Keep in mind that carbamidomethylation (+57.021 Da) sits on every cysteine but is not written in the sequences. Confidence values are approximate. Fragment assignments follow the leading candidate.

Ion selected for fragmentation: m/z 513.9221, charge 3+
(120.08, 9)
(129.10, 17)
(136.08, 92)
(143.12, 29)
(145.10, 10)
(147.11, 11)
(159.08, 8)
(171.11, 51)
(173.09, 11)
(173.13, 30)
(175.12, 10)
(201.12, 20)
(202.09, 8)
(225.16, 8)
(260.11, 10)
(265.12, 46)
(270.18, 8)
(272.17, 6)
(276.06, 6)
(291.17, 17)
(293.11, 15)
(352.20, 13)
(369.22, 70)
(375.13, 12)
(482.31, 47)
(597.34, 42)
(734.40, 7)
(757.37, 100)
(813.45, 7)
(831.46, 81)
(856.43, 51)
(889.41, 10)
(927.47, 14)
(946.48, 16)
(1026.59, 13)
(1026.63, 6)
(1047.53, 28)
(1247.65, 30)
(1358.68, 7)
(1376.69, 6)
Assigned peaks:
147.11 y1 +K
291.17 y3 +SG
734.40 y7
831.46 y8 +P
946.48 y9 +D
1047.53 y10 +T
1247.65 y12 +SL
1376.69 y13 +E
293.11 b2 +YE
129.10 y1-H2O
813.45 y8-H2O
1358.68 y13-H2O
265.12 a2
136.08 Y immonium
Candidates, best first:
#1 YESLTDPSKLDSGK (prob. 99%)
Mods: none | Precursor error: -1.3 ppm | Cleavages seen: 8 of 13 | Precursor neutral mass: 1538.744 Da

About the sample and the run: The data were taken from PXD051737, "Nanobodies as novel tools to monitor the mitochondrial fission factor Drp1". Biological source: Homo sapiens. The sample: strain: U2OS; material: cell lysate pull-down (bound fraction); extract: nanotrap immunoprecipitation. Protease for the digest: trypsin. Note that the instrument was Q Exactive HF. Fragment m/z values are singly charged equivalents where a charge could be assigned, and as recorded otherwise.